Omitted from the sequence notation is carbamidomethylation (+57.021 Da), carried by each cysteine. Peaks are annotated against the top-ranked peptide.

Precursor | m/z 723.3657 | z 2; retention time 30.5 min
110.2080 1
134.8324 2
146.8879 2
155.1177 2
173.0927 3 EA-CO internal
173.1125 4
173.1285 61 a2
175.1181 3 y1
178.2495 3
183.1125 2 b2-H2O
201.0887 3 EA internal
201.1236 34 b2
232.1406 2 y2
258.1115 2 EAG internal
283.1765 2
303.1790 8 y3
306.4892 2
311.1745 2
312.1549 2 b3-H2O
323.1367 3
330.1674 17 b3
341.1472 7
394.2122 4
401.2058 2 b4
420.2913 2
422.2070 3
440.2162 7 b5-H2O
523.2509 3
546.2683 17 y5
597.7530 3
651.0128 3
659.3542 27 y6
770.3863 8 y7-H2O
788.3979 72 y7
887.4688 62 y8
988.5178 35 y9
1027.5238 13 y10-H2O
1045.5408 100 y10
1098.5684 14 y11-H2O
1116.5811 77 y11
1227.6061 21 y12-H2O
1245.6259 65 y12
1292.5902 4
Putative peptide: SIEAGTVEINEAGR
Confidence in the match: firm
Lower-ranked matches: none in contention
PTMs: none
Calculated monoisotopic mass: 1444.7158 Da
Precursor mass error: +0.7 ppm
Matched intensity: 93%
Bonds covered: 11 of 13
Source protein: Putative aldehyde dehydrogenase (SAV2122, Q99SD6)
Protein positions: 425-438
Organism: Staphylococcus aureus
Precursor neutral mass: 1444.717 Da

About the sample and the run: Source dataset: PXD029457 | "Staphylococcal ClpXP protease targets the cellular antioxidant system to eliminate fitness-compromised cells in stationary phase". Sample organism: Staphylococcus aureus. Proteolytic enzyme: trypsin. MS instrument: Orbitrap Fusion Lumos.